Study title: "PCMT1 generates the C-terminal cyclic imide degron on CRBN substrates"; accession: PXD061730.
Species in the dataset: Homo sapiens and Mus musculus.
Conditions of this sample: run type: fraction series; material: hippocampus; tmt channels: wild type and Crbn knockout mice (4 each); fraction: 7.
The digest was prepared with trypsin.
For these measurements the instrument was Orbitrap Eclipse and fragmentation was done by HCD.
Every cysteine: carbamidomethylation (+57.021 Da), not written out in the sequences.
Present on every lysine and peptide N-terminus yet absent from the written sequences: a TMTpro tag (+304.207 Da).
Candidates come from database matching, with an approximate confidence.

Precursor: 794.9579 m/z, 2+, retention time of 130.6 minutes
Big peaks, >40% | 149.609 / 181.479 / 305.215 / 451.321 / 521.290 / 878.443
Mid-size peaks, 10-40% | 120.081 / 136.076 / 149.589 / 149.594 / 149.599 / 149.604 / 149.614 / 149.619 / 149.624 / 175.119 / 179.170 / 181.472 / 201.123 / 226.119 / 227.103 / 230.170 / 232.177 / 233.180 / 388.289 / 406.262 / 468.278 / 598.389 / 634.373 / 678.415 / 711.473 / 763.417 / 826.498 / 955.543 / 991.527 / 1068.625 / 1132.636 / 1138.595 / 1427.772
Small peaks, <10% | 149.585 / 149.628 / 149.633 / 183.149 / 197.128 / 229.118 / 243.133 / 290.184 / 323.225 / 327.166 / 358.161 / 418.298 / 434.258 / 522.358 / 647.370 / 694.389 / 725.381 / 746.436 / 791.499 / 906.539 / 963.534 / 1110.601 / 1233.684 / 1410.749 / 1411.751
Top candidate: TDIEDLFK [high]
Modifications: only the fixed ones
Calculated monoisotopic mass: 1587.9005 Da
Precursor mass error: +0.5 ppm
Cleavages seen: 7 of 7
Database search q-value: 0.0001
Neutral mass: 1587.901 Da
Order not shown by the fragments: none
Annotation: 451.321 is y1 | 598.389 is y2 | 711.473 is y3 | 826.498 is y4 | 955.543 is y5 | 1068.625 is y6 | 406.262 is b1 | 521.290 is b2 | 634.373 is b3 | 763.417 is b4 | 878.443 is b5 | 991.527 is b6 | 1138.595 is b7 | 963.534 is a6 | 1110.601 is a7 | 358.161 is internal DIE | 120.081 is imm. F | 305.215 is whole tag